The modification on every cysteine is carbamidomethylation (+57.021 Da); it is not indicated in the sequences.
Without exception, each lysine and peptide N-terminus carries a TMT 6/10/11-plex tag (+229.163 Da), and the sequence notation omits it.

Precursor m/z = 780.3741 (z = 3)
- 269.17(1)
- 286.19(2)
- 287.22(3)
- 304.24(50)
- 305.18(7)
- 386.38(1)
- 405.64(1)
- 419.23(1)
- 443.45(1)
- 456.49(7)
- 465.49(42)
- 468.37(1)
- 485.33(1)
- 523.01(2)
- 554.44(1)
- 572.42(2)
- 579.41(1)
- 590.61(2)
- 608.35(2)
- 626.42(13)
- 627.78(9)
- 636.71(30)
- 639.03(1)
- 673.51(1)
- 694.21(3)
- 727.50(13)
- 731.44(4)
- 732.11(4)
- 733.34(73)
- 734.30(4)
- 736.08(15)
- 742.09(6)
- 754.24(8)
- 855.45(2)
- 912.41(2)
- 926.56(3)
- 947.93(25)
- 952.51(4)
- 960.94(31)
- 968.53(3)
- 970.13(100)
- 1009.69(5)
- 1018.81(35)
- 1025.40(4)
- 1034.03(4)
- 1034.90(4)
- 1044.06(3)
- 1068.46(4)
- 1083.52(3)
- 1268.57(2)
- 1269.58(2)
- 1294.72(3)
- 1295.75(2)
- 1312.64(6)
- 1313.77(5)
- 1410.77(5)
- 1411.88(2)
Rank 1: GPTSTS(ph)IDNIDGTPVRDER
P(correct): 75%
Competing matches: GPTS(ph)TSIDNIDGTPVRDER - 10%; GPTST(ph)SIDNIDGTPVRDER - 5%
These differ only in where the modification sits.
Protein: Regulation of nuclear pre-mRNA domain-containing protein 2 (RPRD2, Q5VT52); Residues: 711-729; Species: Homo sapiens; Measured neutral mass: 2338.100 Da
Fragment ions for the leading candidate: {"304.24": "y2", "465.49": "y8^2+", "627.78": "y11-H2O^2+ or y11-NH3^2+", "636.71": "y11^2+", "694.21": "y12^2+", "736.08": "b13-H3PO4^2+", "960.94": "b16^2+", "1009.69": "b17-H2O^2+", "1018.81": "b17^2+", "1034.03": "b18-H3PO4^2+", "1068.46": "b8", "1312.64": "b11-H3PO4", "1313.77": "b11-H3PO4 13C", "1410.77": "b11", "1411.88": "b11 13C"}

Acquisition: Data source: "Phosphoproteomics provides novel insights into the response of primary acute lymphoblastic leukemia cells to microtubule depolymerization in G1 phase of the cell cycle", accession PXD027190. The material is from Homo sapiens. Recorded for this sample: strain: ALL-5 primary acute lymphoblastic leukemia cells; material: cells (G1 phase, elutriated); health: acute lymphoblastic leukemia; medium: Iscove's Modified Dulbecco's Medium with supplements; extract: phosphopeptide enriched (TiO2 and Fe-NTA). Protein cleavage by trypsin. Instrument of acquisition: Orbitrap Fusion Lumos. Low-resolution MS/MS; allow 0.5 m/z on fragment masses.